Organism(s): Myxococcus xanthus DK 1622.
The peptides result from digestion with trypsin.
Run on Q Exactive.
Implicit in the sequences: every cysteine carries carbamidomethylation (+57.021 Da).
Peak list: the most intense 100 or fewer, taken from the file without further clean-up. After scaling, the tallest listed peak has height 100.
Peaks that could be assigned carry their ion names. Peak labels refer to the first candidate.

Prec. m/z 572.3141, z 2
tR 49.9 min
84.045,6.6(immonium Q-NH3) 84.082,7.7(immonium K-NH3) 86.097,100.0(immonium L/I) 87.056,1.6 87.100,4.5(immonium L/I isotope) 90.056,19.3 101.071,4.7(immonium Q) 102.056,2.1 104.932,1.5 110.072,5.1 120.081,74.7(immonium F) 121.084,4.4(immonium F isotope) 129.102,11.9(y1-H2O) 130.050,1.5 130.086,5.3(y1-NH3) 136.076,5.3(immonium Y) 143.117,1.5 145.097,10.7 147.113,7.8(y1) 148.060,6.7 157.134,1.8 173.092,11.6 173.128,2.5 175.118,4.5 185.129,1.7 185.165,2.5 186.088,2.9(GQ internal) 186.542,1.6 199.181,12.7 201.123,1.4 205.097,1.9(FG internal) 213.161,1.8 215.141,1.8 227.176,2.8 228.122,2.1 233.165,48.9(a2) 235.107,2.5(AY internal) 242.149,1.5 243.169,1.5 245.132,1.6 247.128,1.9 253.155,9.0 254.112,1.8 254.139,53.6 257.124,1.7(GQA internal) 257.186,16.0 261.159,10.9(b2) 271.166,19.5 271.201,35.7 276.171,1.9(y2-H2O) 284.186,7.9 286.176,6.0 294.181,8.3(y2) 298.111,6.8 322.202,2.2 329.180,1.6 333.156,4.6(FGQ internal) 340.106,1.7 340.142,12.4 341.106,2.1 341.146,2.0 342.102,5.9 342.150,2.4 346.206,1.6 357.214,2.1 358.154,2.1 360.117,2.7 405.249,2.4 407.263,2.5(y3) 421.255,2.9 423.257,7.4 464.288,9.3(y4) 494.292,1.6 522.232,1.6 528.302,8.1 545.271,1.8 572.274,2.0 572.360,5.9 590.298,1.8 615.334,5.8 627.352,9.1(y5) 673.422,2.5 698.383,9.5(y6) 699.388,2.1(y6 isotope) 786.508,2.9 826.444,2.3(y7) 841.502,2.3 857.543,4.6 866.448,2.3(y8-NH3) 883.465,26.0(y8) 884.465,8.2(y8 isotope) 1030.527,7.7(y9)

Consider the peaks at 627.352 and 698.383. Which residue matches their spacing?
The gap amounts to 71.031; the matching residue is alanine (A) at residue mass 71.037.

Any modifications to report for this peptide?
No, nothing to report.

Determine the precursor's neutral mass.
Result 1142.614 Da; calc: (m/z − 1.00728) × 2.

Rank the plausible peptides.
{"LFGQAYGLFK": "99%"}

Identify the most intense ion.
mz=86.097; ion=immonium L/I; description=the immonium ion of leucine or isoleucine

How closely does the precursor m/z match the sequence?
Using the theoretical m/z of 572.3135, one obtains an error of +1.1 ppm.

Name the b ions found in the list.
b2.